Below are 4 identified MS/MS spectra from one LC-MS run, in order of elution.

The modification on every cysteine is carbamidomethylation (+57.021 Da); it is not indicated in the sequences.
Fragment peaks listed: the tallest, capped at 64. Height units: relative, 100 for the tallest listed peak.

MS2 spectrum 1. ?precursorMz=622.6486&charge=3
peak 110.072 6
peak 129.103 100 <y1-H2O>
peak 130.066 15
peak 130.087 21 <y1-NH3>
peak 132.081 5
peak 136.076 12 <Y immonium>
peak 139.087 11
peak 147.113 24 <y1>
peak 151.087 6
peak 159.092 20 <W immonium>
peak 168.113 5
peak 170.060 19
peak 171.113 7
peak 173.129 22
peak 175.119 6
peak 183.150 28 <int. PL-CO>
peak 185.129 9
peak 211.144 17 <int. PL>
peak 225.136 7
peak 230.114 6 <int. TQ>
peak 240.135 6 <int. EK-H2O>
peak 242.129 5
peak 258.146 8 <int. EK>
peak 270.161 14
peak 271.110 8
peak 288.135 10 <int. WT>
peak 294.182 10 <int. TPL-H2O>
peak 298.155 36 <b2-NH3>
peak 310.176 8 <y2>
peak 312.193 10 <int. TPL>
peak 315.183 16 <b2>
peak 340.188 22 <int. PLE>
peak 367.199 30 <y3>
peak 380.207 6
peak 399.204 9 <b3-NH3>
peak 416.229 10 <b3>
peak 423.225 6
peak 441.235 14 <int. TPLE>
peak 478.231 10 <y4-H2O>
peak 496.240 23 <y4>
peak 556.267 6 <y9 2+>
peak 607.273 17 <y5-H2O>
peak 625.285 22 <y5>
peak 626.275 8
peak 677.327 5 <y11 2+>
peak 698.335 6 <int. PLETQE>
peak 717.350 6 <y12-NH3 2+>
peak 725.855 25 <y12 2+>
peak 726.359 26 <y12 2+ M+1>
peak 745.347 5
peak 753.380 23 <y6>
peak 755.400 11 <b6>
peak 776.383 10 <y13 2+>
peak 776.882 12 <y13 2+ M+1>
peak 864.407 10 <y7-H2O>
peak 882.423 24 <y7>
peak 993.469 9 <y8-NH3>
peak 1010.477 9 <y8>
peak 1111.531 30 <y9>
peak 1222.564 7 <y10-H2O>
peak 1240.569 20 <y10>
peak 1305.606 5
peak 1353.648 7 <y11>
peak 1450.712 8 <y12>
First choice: KWTPLETQEKEEGYK
Probability: 0.99
Alternative assignments: none
Taxon: Homo sapiens

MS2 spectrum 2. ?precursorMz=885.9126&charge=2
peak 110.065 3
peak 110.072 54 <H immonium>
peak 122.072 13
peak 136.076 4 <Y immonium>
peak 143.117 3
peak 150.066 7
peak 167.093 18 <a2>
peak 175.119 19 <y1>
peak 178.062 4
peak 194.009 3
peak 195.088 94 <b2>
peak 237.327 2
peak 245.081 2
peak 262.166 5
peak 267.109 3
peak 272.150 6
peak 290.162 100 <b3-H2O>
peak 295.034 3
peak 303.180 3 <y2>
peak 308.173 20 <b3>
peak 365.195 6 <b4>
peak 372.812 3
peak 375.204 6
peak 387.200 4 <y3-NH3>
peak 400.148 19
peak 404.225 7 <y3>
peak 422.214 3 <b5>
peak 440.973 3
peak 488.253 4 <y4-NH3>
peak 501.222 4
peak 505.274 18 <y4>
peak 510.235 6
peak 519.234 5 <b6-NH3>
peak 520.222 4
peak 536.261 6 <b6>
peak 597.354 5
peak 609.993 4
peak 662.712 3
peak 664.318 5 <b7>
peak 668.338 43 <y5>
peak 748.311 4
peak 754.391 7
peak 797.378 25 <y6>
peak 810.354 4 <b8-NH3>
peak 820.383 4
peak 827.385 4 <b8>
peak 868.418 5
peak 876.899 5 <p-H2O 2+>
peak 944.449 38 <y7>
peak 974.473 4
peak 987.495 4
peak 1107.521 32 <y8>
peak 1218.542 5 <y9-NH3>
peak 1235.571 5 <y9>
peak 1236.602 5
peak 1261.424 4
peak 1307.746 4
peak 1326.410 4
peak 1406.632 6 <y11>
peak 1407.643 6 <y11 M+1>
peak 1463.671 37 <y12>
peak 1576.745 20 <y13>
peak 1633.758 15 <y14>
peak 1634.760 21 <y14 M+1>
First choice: HGLGGNQYFEYTTQR
Probability: 0.99
Alternative assignments: none
Taxon: Homo sapiens

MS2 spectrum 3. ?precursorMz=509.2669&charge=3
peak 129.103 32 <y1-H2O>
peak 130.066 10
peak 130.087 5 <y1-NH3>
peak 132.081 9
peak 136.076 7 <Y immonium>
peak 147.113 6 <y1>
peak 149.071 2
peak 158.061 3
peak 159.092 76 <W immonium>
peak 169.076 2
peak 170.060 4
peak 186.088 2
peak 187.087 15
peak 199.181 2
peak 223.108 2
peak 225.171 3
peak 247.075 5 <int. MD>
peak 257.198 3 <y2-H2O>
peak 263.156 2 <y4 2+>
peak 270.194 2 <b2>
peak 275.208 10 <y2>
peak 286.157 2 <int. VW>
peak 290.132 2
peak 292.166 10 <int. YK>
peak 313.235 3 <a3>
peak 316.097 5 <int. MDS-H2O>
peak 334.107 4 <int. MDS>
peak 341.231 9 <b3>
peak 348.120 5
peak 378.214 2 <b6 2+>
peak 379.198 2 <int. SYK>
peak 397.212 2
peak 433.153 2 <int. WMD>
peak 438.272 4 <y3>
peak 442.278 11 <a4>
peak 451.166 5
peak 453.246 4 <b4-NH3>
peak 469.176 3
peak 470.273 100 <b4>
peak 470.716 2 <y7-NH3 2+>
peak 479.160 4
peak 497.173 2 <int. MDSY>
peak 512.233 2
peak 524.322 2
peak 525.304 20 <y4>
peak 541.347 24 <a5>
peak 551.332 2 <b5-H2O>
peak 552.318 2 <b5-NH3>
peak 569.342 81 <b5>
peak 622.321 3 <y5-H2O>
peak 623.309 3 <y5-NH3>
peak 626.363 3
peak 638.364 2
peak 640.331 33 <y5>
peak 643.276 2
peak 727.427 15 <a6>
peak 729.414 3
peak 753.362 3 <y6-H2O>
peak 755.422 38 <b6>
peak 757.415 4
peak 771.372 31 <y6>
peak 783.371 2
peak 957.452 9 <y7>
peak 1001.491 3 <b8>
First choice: RLAEVWMDSYKK
Probability: 0.99
Alternative assignments: none
Taxon: Homo sapiens

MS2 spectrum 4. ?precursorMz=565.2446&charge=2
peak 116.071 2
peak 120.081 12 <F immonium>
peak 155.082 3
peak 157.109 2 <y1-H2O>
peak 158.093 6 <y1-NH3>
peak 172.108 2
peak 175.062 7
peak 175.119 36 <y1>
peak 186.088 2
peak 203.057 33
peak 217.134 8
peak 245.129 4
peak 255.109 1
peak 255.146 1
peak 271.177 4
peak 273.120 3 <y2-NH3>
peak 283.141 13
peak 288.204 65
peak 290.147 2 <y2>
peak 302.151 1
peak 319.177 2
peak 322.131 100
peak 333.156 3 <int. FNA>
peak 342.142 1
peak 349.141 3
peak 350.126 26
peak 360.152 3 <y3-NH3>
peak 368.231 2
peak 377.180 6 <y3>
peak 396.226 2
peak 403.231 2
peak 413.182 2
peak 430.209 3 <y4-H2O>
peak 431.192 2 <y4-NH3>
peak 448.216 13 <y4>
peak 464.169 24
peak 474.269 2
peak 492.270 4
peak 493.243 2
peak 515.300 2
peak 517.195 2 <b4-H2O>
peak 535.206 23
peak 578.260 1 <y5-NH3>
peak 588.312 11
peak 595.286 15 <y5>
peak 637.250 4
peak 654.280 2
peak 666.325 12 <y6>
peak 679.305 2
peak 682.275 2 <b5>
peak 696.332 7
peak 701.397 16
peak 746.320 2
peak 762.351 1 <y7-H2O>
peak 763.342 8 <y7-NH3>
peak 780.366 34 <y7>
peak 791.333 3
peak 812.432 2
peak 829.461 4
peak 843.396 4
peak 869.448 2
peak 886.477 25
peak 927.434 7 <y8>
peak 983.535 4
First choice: [+42.0106]-CFNAFASDR
Probability: 0.90
Alternative assignments: none

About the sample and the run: The sample originates from Homo sapiens. The fragments were produced by HCD.